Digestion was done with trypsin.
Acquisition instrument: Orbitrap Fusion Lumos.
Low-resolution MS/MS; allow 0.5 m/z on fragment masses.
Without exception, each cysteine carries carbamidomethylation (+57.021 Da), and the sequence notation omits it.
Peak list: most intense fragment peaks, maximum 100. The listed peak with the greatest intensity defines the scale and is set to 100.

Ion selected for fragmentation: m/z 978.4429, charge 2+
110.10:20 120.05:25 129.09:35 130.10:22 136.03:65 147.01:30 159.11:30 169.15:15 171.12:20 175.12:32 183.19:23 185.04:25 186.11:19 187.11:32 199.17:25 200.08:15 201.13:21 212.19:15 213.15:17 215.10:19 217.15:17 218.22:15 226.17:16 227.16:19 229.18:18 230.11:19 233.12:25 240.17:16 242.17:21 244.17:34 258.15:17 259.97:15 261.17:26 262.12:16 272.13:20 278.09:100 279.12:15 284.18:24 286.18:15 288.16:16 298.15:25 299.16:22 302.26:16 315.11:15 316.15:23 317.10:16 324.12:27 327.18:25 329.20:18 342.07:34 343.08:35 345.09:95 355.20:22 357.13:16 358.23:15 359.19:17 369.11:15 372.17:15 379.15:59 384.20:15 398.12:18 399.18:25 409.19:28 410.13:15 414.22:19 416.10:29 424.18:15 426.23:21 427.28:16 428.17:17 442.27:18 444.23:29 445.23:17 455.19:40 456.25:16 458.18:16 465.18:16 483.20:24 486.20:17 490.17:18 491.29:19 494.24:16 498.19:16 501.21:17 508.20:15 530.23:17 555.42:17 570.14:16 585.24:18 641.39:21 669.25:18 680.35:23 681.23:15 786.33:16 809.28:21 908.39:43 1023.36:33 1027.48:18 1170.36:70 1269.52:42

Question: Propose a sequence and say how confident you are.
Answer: TGADVGWVFDVEGEDGFR - 99%

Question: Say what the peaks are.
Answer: 345.09: b4, 1170.36: y10, 379.15: y3, 908.39: y8, 1269.52: y11, 1023.36: y9, 175.12: y1, 416.10: a5, 444.23: b5, 120.05: immonium F, 327.18: b4-H2O, 483.20: b6-H2O, 680.35: y6, 809.28: y7, 426.23: b5-H2O, 230.11: b3, 669.25: b7-H2O, 501.21: b6, 786.33: b8, 494.24: y4

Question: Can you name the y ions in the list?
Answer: y1, y3, y4, y6, y7, y8, y9, y10 and y11.

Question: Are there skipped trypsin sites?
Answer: The peptide contains none.

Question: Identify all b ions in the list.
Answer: b3, b4, b5, b6 and b8.